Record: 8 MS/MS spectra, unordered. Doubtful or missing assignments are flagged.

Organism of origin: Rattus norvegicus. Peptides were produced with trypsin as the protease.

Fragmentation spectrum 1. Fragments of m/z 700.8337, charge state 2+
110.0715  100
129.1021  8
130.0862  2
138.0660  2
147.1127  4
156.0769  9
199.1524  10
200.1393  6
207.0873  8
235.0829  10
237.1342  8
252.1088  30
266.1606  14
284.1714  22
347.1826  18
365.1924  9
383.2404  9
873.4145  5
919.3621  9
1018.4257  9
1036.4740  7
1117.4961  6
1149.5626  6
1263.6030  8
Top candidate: no reliable match
Neutral mass: 1399.653 Da

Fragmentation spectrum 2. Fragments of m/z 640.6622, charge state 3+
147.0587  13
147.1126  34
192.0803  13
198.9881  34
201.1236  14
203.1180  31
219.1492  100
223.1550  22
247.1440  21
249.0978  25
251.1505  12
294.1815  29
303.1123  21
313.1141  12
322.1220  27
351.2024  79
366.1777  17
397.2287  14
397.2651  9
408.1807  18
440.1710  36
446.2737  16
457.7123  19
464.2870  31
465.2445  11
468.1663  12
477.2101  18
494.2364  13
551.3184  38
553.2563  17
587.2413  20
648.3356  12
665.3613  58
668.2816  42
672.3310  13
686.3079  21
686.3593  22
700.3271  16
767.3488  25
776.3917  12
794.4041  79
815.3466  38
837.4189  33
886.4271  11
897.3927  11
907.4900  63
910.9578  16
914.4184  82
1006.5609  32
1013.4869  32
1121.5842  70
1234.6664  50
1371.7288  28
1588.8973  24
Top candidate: none found
Neutral mass: 1918.965 Da

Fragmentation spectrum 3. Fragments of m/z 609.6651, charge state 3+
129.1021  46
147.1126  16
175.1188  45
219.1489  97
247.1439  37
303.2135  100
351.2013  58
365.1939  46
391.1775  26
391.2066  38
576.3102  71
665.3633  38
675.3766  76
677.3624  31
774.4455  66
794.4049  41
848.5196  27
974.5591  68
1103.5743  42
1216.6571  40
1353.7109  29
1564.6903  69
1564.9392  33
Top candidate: VFVQHID[-18.0106]VLENSLGFK
Match confidence: fairly confident
Neutral mass: 1825.973 Da
Peak assignments: 147.11 is y1 | 351.20 is y3 | 665.36 is y6 | 794.40 is y7 | 1103.57 is y10 | 1216.66 is y11 | 1353.71 is y12 | 677.36 is y12²⁺ | 247.14 is b2 | 129.10 is y1-H2O | 219.15 is a2 | 365.19 is internal VQH

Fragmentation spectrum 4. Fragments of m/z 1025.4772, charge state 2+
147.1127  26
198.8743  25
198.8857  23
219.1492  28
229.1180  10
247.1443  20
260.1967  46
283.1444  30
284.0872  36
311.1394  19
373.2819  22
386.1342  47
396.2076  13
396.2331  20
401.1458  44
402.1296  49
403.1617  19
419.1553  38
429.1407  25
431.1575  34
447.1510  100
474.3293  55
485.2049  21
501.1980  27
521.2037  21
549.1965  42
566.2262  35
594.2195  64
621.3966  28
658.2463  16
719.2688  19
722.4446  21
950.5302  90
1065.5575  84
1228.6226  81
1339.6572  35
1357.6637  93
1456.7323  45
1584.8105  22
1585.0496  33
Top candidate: D[-18.0106]GEYFVEYDGGNTFTILK
Match confidence: leaning
Also possible: DGE[-18.0106]YFVEYDGGNTFTILK, doubtful
These differ only in where the modification sits.
Neutral mass: 2048.940 Da
Peak assignments (first sequence): 147.11 is y1 | 260.20 is y2 | 373.28 is y3 | 474.33 is y4 | 621.40 is y5 | 722.44 is y6 | 950.53 is y9 | 1065.56 is y10 | 1228.62 is y11 | 1357.66 is y12 | 1456.73 is y13 | 284.09 is b3 | 447.15 is b4 | 594.22 is b5 | 1339.66 is y12-H2O | 429.14 is b4-H2O | 419.16 is a4 | 566.23 is a5 | 219.15 is internal FV-CO | 229.12 is internal VE | 247.14 is internal FV | 283.14 is internal YF-CO | 311.14 is internal YF

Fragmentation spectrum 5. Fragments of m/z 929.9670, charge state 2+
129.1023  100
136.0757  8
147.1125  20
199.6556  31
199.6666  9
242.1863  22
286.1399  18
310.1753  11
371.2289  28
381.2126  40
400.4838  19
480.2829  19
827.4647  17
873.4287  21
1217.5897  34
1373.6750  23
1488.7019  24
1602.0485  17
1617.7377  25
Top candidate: IKEN[+0.9840]GVC[+57.0215]TEFSLVAYK
Match confidence: confident
Neutral mass: 1857.919 Da
Peak assignments: 147.11 is y1 | 310.18 is y2 | 381.21 is y3 | 480.28 is y4 | 827.46 is y7 | 1217.59 is y10 | 1373.68 is y12 | 1488.70 is y13 | 1617.74 is y14 | 873.43 is y15²⁺ | 242.19 is b2 | 371.23 is b3 | 129.10 is y1-H2O | 136.08 is imm(Y)

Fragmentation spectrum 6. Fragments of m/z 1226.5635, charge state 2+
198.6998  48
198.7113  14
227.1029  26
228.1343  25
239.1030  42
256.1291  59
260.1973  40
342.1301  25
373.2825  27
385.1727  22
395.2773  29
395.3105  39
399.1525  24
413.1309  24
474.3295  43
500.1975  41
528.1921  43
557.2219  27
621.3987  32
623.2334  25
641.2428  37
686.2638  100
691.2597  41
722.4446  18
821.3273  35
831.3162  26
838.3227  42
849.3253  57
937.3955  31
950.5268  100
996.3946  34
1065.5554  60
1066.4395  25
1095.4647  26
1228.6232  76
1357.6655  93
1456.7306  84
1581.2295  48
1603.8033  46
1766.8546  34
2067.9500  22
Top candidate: [+57.0215]-TPEDGEYFVEYDGGNTFTILK
Match confidence: leaning
Neutral mass: 2451.112 Da
Peak assignments: 260.20 is y2 | 373.28 is y3 | 474.33 is y4 | 621.40 is y5 | 722.44 is y6 | 950.53 is y9 | 1065.56 is y10 | 1228.62 is y11 | 1357.67 is y12 | 1456.73 is y13 | 1603.80 is y14 | 1766.85 is y15 | 2067.95 is y18 | 256.13 is b2 | 385.17 is b3 | 500.20 is b4 | 557.22 is b5 | 686.26 is b6 | 849.33 is b7 | 996.39 is b8 | 1095.46 is b9 | 831.32 is b7-H2O | 228.13 is a2 | 821.33 is a7 | 227.10 is internal PE | 342.13 is internal PED | 399.15 is internal PEDG | 528.19 is internal PEDGE | 691.26 is internal PEDGEY

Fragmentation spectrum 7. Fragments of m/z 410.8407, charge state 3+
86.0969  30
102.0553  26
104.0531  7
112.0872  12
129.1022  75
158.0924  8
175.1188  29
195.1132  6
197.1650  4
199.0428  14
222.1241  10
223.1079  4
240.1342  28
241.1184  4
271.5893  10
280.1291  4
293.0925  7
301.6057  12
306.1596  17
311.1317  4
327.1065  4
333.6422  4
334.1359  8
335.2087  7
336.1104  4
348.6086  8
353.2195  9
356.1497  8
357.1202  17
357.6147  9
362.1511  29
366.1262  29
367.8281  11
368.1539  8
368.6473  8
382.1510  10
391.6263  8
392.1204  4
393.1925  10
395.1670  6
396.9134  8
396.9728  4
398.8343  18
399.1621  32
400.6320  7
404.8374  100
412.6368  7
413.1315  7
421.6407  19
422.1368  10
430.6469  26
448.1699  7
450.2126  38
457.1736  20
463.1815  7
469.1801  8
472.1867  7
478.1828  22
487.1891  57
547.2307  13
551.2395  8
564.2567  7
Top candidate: EKIEENGSMR + a calcium ion in place of two protons (+37.947 Da) (site open)
Match confidence: fairly confident
Neutral mass: 1229.500 Da
Peak assignments: 175.12 is y1 | 306.16 is y2 | 393.19 is y3 | 450.21 is y4 | 564.26 is y5 | 366.13 is y6²⁺ | 430.65 is y7²⁺ | 487.19 is y8²⁺ | 551.24 is y9²⁺ | 367.83 is y9³⁺ | 334.14 is b5²⁺ | 463.18 is b8²⁺ | 158.09 is y1-NH3 | 547.23 is y5-NH3 | 357.12 is y6-H2O²⁺ | 357.61 is y6-NH3²⁺ | 421.64 is y7-H2O²⁺ | 422.14 is y7-NH3²⁺ | 478.18 is y8-H2O²⁺ | 240.13 is b2-H2O | 241.12 is b2-NH3 | 353.22 is b3-H2O | 382.15 is b6-H2O²⁺ | 102.06 is a1 | 404.84 is precursor-H2O³⁺ | 86.10 is imm(L/I) | 104.05 is imm(M) | 112.09 is imm(R-NH3)

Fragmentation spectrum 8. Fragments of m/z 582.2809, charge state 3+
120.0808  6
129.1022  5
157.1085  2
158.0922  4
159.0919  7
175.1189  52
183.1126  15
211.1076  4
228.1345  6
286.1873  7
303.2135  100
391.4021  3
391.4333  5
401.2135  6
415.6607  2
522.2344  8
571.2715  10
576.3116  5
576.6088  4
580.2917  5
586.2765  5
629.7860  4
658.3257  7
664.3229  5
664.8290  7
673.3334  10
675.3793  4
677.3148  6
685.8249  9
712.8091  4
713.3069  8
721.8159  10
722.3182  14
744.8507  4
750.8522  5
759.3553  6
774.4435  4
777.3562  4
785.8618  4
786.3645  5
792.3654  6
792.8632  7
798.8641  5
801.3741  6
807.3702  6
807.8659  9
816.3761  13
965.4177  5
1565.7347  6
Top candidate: unidentified
Neutral mass: 1743.821 Da